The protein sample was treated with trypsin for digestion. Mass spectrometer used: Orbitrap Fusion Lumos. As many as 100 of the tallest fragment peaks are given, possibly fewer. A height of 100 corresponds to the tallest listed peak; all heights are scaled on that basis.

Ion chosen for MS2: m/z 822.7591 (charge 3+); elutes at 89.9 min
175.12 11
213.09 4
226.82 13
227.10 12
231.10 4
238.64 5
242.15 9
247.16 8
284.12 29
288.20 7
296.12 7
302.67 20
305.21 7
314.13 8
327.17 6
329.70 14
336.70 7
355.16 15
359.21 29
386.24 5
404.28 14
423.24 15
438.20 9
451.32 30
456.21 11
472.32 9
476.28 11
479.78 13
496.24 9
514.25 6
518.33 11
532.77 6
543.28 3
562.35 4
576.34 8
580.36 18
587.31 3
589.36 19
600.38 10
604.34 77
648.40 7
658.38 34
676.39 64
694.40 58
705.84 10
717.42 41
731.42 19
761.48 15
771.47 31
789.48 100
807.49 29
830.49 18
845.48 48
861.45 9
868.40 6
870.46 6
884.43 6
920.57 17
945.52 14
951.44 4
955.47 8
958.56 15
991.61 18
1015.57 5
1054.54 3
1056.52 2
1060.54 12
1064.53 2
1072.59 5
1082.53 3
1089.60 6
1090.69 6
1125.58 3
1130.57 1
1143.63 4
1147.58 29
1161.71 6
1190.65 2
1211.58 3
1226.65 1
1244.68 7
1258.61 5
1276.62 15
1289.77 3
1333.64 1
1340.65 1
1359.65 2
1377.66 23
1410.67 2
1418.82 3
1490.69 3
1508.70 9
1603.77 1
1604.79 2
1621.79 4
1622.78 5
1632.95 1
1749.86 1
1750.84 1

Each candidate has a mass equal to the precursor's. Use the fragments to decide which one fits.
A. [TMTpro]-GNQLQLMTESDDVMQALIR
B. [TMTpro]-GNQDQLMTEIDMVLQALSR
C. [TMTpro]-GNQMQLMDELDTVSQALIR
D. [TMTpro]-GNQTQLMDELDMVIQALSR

Answer: A
b and y ions matched in the spectrum: 21 for A, 3 for B, 7 for C and 3 for D.

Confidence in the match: 99%
Peaks accounted for: 604.34: b3 | 845.48: b5 | 717.42: b4 | 1147.58: y10 | 1377.66: y12 | 731.42: y6 | 830.49: y7 | 958.56: b6 | 1276.62: y11 | 945.52: y8 | 1060.54: y9 | 175.12: y1 | 476.28: b2 | 600.38: y5 | 1508.70: y13 | 472.32: y4 | 576.34: a3 | 305.21: tag ion | 288.20: y2 | 1089.60: b7 | 1258.61: y11-H2O | 1622.78: y14 isotope | 1621.79: y14 | 587.31: b3-NH3 | 1490.69: y13-H2O | 1359.65: y12-H2O | 1190.65: b8 | 1603.77: y14-H2O | 1749.86: y15
Probable second peptide in the scan: [TMTpro]-VNASLPEGATPDTVTLEQAVALINEK[TMTpro]/4 at m/z 822.96, with 451.32: y1 | 518.33: b2 | 580.36: y2 | 589.36: b3 | 676.39: b4 | 694.40: y3 | 789.48: b5 | 807.49: y4 | 920.57: y5 | 991.61: y6 | 1015.57: b7 | 1072.59: b8 | 1143.63: b9 | 1161.71: y8 | 1244.68: b10 | 1289.77: y9 | 1418.82: y10 | 1632.95: y12